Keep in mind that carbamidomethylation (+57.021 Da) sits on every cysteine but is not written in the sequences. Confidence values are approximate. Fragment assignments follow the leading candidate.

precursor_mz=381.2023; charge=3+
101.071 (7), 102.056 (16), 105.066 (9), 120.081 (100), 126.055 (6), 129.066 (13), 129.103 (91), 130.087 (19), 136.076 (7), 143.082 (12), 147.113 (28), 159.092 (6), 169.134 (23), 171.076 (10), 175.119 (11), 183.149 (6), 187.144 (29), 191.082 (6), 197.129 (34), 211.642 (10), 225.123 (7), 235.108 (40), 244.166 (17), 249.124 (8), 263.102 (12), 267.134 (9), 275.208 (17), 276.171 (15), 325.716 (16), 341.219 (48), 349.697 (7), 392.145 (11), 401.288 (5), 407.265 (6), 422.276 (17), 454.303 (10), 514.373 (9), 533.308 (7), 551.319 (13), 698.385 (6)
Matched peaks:
y(1): 147.113
y(2): 275.208
y(3): 422.276
y(3)^2: 211.642
y(4): 551.319
y(5): 698.385
y(5)^2: 349.697
y(1)-H2O: 129.103
y(1)-NH3: 130.087
y(4)-H2O: 533.308
int DFE: 392.145
imm E: 102.056
imm F: 120.081
Rank 1: NTIDFEFKK
Reliability: 0.99
Modified residues: none | Cleavages seen: 5 of 8

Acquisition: Digestion enzyme: trypsin. Spectrometer: Q Exactive.